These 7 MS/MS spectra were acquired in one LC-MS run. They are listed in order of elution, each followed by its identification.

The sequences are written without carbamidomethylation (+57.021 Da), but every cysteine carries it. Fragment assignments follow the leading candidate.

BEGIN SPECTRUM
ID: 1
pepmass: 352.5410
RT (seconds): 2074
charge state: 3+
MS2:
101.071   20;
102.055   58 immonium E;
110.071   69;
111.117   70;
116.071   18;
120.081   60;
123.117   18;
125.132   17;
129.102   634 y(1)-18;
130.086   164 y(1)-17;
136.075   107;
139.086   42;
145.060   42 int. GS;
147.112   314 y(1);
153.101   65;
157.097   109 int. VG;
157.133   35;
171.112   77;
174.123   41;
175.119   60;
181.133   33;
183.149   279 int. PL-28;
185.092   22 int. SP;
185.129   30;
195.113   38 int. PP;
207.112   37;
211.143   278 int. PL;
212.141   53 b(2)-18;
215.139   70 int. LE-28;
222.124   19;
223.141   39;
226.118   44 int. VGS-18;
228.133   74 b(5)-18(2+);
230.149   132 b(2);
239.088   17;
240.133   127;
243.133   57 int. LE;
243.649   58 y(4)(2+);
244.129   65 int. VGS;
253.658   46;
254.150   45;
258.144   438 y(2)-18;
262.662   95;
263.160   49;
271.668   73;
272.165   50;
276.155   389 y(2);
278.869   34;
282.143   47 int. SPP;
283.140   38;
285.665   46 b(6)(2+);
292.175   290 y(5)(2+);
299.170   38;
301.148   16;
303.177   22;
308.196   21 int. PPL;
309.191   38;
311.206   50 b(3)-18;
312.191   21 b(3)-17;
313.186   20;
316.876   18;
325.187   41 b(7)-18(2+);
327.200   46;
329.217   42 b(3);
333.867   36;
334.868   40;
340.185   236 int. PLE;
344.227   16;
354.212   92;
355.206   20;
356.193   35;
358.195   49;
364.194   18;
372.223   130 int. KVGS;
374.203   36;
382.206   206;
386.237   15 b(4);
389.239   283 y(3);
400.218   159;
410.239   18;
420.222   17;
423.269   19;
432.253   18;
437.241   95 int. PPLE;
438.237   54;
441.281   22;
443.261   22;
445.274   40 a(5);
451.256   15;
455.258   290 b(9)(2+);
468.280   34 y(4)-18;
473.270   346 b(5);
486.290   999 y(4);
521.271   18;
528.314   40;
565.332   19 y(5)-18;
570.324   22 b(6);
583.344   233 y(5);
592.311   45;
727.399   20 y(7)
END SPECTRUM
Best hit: TKVGSPPLEK
Certainty: 99%
Alternative assignments: n/a
Calculated monoisotopic mass: 1054.6023 Da
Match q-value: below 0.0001
Organism: Mus musculus
Neutral mass: 1054.601 Da

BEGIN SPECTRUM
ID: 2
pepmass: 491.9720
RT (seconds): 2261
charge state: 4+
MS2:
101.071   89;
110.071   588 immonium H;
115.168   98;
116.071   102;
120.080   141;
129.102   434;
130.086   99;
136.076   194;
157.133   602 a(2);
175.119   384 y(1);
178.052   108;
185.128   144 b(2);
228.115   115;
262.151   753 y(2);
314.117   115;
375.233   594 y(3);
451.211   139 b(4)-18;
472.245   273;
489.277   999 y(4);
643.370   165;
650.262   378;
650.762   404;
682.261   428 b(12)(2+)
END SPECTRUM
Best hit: AIM[Oxidation]HHEGHM[Oxidation]DDGLNLSR
Certainty: 90%
Alternative assignments: n/a
Calculated monoisotopic mass: 1963.8629 Da
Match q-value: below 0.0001
Organism: Mus musculus
Neutral mass: 1963.859 Da

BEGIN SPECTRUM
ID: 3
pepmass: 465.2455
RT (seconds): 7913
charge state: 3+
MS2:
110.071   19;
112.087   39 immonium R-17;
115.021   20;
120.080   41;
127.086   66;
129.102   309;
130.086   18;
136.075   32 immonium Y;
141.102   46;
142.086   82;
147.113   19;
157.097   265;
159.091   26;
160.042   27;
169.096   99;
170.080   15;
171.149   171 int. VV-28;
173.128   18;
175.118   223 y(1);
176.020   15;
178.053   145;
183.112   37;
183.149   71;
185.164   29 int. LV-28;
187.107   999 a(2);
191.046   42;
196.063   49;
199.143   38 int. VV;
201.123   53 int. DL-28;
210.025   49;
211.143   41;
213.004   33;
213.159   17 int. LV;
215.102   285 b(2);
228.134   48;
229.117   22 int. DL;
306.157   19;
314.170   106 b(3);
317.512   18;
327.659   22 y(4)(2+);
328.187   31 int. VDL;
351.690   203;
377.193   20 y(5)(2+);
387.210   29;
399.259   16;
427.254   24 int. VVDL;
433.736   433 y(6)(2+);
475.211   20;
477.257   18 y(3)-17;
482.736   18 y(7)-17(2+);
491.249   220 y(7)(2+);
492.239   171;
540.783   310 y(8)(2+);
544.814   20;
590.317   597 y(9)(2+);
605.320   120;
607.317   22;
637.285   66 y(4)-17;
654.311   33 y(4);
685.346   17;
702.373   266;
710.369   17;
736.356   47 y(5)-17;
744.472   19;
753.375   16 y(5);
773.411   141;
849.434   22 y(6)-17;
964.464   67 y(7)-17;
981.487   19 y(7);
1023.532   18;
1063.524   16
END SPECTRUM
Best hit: DVVVDLVCYRR
Certainty: 99%
Alternative assignments: n/a
Calculated monoisotopic mass: 1392.7184 Da
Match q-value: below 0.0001
Neutral mass: 1392.715 Da

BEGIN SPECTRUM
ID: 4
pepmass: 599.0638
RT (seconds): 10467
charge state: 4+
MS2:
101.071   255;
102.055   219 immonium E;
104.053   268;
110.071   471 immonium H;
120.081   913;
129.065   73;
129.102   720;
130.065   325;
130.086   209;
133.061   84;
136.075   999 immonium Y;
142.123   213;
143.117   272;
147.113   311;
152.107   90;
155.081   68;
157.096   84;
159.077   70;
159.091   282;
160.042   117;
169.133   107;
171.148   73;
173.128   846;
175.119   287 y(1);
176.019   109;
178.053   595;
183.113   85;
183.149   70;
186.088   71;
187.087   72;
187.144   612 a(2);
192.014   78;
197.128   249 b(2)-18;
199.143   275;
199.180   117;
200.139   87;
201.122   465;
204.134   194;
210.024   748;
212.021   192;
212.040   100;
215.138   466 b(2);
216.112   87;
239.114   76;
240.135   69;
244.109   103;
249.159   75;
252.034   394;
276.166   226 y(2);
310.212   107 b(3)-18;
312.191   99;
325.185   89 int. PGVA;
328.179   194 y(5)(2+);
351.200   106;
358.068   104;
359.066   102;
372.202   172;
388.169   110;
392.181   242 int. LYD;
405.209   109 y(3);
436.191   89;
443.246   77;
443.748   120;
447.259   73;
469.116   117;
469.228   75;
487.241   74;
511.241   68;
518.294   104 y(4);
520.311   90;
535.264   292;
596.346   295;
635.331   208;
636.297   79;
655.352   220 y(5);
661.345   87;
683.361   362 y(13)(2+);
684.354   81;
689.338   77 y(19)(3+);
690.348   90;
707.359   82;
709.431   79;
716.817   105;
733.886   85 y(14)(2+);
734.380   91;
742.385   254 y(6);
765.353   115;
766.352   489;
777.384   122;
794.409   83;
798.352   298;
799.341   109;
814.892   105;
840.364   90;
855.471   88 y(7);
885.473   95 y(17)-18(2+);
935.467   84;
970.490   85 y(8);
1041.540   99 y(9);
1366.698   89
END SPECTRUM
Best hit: LTLYDIAHTPGVAADLSHIETR
Certainty: 99%
Alternative assignments: n/a
Calculated monoisotopic mass: 2392.2387 Da
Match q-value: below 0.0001
Organism: Mus musculus
Neutral mass: 2392.226 Da

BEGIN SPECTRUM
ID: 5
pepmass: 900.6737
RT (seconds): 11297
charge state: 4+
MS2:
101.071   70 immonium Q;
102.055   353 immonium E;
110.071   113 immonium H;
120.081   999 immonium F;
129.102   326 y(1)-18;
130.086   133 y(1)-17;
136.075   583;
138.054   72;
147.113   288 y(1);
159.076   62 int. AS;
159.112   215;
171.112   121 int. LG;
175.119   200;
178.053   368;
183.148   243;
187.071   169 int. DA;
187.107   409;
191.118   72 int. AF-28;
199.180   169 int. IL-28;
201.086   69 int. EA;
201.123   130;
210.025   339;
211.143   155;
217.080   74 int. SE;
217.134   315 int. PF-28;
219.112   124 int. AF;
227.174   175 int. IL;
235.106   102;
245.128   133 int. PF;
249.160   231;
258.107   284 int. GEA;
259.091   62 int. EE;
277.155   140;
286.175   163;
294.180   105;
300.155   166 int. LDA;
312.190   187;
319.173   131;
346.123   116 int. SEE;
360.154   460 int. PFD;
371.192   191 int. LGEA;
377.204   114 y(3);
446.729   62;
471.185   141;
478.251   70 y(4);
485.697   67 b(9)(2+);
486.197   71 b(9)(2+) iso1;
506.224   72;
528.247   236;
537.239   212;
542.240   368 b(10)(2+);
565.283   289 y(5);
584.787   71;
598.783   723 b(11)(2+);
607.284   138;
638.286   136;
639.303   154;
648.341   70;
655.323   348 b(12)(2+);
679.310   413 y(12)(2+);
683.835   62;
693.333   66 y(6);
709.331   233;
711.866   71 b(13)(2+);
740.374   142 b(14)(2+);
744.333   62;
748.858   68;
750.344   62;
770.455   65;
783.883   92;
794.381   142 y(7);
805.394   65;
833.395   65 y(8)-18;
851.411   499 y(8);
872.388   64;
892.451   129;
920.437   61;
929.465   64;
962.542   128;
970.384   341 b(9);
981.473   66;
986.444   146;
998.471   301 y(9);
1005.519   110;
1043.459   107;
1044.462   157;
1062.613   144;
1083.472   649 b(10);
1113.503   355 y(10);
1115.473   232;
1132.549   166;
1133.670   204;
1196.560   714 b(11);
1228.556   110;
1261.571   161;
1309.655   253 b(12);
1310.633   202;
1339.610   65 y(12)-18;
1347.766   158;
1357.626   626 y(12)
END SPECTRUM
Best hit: AM[Oxidation]EDAHLDAILILGEAFASEEPFDFGTQSTTEK
Certainty: 98%
Alternative assignments: n/a
Calculated monoisotopic mass: 3598.6661 Da
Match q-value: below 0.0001
Organism: Mus musculus
Neutral mass: 3598.666 Da

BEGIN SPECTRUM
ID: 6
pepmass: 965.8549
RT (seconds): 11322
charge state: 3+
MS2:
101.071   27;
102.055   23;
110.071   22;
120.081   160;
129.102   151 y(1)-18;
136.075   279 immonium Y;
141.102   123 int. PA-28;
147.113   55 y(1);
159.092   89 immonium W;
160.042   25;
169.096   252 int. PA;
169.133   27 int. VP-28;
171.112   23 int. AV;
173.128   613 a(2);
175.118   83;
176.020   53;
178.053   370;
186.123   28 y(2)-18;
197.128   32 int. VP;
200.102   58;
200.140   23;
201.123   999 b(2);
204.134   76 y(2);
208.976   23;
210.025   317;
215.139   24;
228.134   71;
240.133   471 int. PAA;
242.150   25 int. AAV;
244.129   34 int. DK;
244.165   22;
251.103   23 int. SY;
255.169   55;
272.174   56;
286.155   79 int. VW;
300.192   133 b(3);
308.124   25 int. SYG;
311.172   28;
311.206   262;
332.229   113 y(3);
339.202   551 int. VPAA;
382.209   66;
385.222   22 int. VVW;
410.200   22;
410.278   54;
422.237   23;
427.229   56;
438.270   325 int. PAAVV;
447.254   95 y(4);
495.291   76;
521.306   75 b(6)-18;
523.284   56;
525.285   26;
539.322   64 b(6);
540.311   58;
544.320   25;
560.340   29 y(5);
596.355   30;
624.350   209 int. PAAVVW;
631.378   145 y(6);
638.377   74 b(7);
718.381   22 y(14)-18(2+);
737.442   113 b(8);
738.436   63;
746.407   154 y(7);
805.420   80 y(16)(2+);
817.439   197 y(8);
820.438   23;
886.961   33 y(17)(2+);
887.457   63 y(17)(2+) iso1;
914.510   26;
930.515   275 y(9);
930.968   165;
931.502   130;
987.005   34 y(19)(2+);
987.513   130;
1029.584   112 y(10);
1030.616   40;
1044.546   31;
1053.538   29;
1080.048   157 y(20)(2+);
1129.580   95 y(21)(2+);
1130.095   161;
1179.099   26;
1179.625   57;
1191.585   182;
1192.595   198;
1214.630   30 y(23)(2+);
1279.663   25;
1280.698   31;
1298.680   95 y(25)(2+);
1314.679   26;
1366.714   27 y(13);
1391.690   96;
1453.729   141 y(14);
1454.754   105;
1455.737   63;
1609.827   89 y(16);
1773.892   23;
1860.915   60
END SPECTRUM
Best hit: SLVPAAVVWLSYGVSSSYVLADAIDKGK
Certainty: 99%
Alternative assignments: n/a
Calculated monoisotopic mass: 2894.5430 Da
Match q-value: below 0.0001
Organism: Mus musculus
Neutral mass: 2894.543 Da

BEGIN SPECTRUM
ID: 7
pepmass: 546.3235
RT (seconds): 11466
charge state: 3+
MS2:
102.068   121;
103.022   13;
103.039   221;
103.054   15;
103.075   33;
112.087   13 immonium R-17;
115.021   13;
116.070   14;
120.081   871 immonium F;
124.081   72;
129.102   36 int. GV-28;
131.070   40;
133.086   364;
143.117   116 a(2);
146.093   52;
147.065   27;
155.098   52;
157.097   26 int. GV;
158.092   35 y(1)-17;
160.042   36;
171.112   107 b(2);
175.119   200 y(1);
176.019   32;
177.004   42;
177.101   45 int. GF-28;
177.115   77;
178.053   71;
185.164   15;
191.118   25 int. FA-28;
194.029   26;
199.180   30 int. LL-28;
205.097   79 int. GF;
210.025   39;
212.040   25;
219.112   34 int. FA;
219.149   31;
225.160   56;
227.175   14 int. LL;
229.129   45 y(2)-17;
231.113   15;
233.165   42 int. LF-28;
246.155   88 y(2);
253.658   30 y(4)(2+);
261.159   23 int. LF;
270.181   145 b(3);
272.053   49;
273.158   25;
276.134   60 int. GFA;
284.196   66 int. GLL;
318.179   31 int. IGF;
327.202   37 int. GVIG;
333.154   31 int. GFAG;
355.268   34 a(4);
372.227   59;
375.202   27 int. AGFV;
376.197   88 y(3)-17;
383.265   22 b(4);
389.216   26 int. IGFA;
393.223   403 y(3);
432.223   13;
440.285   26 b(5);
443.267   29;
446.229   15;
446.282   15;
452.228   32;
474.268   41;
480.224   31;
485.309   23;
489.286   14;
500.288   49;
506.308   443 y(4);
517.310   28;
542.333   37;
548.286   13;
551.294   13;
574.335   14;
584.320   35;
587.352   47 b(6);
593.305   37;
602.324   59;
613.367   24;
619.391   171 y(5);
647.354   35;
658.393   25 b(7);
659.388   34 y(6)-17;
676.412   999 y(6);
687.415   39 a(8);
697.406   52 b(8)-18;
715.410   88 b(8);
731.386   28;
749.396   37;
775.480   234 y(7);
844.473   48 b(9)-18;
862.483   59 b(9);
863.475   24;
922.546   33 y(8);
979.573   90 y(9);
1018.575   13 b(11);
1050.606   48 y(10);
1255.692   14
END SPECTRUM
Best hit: LGVIGFAGFVGLLFAR
Certainty: 99%
Alternative assignments: n/a
Calculated monoisotopic mass: 1635.9501 Da
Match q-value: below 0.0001
Organism: Mus musculus
Neutral mass: 1635.949 Da

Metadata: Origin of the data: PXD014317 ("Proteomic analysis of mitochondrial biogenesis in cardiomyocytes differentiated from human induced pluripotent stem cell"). Species listed for the study: Homo sapiens and Mus musculus. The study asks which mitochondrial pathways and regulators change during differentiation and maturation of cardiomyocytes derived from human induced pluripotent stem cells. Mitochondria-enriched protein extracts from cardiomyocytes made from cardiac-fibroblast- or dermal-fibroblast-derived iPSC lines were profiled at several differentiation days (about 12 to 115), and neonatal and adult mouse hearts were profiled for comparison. Experimental condition: material: heart; time: adult (90 days); extract: mitochondria-enriched protein extract. Proteins were digested with trypsin. Mass spectrometer: Q Exactive.